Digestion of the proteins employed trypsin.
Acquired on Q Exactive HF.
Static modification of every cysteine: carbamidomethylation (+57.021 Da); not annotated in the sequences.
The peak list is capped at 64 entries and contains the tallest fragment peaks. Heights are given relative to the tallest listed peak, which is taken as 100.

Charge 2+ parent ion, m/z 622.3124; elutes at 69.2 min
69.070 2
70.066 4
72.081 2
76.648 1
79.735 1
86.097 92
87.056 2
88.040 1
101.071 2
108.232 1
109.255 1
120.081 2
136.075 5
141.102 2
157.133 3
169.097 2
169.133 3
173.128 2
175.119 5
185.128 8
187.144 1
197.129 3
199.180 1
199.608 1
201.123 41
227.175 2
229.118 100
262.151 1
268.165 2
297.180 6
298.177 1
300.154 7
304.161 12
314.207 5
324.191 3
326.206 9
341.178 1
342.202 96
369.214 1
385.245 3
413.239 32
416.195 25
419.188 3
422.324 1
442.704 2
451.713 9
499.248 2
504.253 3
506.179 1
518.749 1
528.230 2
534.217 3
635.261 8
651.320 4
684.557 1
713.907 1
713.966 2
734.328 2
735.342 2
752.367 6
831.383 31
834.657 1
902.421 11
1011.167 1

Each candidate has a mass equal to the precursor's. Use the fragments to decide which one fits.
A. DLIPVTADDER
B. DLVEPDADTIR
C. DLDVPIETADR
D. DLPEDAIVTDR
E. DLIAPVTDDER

E, namely DLIAPVTDDER.

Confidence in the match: 0.99
Interpreted peaks:
y1	175.119
y2	304.161
y3	419.188
y4	534.217
y5	635.261
y6	734.328
y7	831.383
y7^2	416.195
y8	902.421
y8^2	451.713
b2	229.118
b3	342.202
b4	413.239
y8-H2O^2	442.704
y9-H2O^2	499.248
b3-H2O	324.191
a1	88.040
a2	201.123
a3	314.207
a4	385.245
internal AP-CO	141.102
internal IA-CO	157.133
internal AP	169.097
internal PV-CO	169.133
internal IA	185.128
internal PV	197.129
internal LI-CO	199.180
internal LI	227.175
internal APV	268.165
internal PVT	298.177
internal APVT	369.214
internal PVTDD	528.230
imm(P)	70.066
imm(V)	72.081
imm(L/I)	86.097